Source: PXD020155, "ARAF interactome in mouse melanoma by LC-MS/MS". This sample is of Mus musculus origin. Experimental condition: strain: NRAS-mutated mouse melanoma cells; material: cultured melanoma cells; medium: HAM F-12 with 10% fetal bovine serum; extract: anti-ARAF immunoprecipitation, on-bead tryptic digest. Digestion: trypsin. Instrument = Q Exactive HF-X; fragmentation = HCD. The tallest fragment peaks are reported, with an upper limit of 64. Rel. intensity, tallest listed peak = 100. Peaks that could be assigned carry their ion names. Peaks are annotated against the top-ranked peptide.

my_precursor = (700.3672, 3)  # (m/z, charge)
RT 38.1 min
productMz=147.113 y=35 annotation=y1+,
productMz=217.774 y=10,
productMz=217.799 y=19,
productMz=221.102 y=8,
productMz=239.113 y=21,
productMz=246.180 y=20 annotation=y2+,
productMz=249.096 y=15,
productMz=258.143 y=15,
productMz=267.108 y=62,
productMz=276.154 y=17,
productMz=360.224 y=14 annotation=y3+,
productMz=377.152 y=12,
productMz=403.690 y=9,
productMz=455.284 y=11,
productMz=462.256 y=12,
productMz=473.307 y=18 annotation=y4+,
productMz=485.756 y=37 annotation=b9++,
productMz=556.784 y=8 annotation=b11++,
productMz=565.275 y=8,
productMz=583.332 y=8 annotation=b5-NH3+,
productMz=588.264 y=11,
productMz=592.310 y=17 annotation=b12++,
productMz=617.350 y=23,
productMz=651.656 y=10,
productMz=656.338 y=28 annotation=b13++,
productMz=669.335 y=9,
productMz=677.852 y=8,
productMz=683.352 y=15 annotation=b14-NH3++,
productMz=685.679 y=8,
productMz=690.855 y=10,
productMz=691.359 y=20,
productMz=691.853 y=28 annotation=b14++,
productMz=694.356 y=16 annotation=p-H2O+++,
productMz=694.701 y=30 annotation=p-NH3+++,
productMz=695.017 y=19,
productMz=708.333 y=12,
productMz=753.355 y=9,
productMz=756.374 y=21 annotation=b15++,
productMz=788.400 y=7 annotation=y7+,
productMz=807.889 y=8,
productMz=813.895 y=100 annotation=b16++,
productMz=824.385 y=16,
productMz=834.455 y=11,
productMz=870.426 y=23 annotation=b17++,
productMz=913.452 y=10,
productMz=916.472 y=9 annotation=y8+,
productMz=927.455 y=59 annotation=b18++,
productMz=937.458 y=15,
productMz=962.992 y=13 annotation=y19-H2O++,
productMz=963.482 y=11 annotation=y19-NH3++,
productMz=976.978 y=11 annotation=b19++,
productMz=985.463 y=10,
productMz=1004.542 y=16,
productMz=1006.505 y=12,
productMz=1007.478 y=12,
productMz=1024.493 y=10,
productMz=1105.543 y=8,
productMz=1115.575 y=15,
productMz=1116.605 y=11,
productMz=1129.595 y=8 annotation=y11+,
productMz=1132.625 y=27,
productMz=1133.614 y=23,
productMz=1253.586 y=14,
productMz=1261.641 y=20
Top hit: RSTRVPGTDAAAQAEDLNVK
Reliability: confident
Mods: none; Formula: C86H147N29O32; Matched intensity: 47%; Cleavages seen: 10 of 19; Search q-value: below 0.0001; Source protein: Mitotic deacetylase associated SANT domain protein (Mideas, E9Q2I4); Precursor neutral mass: 2098.080 Da